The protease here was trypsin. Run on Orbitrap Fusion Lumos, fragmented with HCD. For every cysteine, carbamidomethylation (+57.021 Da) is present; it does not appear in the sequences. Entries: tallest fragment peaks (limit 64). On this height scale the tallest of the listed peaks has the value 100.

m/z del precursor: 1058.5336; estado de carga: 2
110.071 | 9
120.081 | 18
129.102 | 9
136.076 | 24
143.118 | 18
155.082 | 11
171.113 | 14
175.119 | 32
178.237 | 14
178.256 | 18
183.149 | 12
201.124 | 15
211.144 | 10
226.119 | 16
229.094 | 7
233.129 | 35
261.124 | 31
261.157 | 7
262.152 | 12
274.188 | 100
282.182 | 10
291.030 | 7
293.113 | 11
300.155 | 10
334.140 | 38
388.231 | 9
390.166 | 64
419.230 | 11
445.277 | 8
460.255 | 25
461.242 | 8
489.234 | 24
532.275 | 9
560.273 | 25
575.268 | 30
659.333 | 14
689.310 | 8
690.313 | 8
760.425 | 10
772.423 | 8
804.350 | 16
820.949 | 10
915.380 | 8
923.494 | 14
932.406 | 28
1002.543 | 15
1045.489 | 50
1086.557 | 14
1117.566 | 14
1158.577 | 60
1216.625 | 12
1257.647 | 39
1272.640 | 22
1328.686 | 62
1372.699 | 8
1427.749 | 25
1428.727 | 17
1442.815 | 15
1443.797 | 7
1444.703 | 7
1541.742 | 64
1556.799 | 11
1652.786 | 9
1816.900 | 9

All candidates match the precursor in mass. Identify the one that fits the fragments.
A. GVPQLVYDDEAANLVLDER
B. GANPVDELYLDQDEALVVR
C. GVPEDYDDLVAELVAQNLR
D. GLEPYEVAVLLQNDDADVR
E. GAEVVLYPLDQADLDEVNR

The answer is D, GLEPYEVAVLLQNDDADVR.

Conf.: secure, 99%
Explained peaks:
imm Y 136.076
a2 143.118
b2 171.113
y1 175.119
int(PY-CO) 233.129
int(PY) 261.124
y2 274.188
int(YE) 293.113
b3 300.155
int(EPY) 390.166
y4 460.255
int(PYEV) 489.234
a5 532.275
b5 560.273
b6 689.310
y6 690.313
y7 804.350
y8-NH3 915.380
y8 932.406
y9 1045.489
y10 1158.577
y11 1257.647
y12 1328.686
y13 1427.749
y14 1556.799
y16 1816.900
Another precursor seems to contribute: FADIQPGDWYYGAVVTASR [z=2] - y2 262.152, b3 334.140, y9 923.494, y10 1086.557, y11 1272.640, y14 1541.742